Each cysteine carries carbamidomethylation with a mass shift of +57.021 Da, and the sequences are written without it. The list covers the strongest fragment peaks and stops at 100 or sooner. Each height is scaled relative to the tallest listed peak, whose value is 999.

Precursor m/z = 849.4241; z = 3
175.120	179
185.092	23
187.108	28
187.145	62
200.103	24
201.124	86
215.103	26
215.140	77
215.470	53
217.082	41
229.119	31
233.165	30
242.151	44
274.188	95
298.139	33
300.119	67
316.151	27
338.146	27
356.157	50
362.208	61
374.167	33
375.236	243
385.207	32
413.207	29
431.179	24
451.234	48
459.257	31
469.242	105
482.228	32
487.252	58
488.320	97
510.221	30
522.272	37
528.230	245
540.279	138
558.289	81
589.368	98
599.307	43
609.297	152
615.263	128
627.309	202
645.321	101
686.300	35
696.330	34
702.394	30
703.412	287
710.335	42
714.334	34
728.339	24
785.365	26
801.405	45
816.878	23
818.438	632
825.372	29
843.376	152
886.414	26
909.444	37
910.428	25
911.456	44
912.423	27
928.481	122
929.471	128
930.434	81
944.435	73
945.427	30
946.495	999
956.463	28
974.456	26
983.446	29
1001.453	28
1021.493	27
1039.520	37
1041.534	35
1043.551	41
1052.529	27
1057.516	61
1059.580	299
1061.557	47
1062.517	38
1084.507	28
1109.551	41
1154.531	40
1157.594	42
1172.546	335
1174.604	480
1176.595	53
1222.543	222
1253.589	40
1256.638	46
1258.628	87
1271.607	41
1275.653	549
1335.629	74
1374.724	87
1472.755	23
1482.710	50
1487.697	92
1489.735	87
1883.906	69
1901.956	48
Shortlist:
#1 TAGGSIASPSDLDVTDIQDNTLTVR | near certain, 99%
PTMs: none
Molecular formula: C105H176N30O43
Bonds covered: 18 of 24
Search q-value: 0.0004
From protein: Fibronectin (fn1b, A2CEW3)
Protein positions: 1635-1659
Protein's organism: Danio rerio
Fragment matches: {"y1": 175.120, "y2": 274.188, "y3": 375.236, "y4": 488.320, "y5": 589.368, "y6": 703.412, "y7": 818.438, "y8": 946.495, "y9": 1059.580, "y10": 1174.604, "y11": 1275.653, "y12": 1374.724, "y17": 1901.956, "b5": 374.167, "b6": 487.252, "b7": 558.289, "b8": 645.321, "b11": 944.435, "b12": 1057.516, "b13": 1172.546, "b14": 1271.607, "b16": 1487.697, "y7-NH3": 801.405, "y8-H2O": 928.481, "y8-NH3": 929.471, "y11-NH3": 1258.628, "b5-H2O": 356.157, "b6-H2O": 469.242, "b7-H2O": 540.279, "b8-H2O": 627.309, "b13-H2O": 1154.531, "a6": 459.257, "int SP": 185.092, "int DV-CO": 187.108, "int TL-CO": 187.145, "int SI": 201.124, "int DV": 215.103, "int TL": 215.140, "int TD": 217.082, "int DL": 229.119, "int IQ": 242.151, "int SDL-H2O": 298.139, "int PSD": 300.119, "int SDL": 316.151, "int SDLD": 431.179, "int PSDLD": 528.230}

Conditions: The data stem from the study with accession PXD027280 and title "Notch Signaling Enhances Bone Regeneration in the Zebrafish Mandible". Sample organism: Danio rerio. Conditions of this sample: material: regenerating mandible tissue. The proteins had been digested by trypsin. MS/MS acquired on Q Exactive HF. Fragment m/z values are singly charged equivalents where a charge could be assigned, and as recorded otherwise.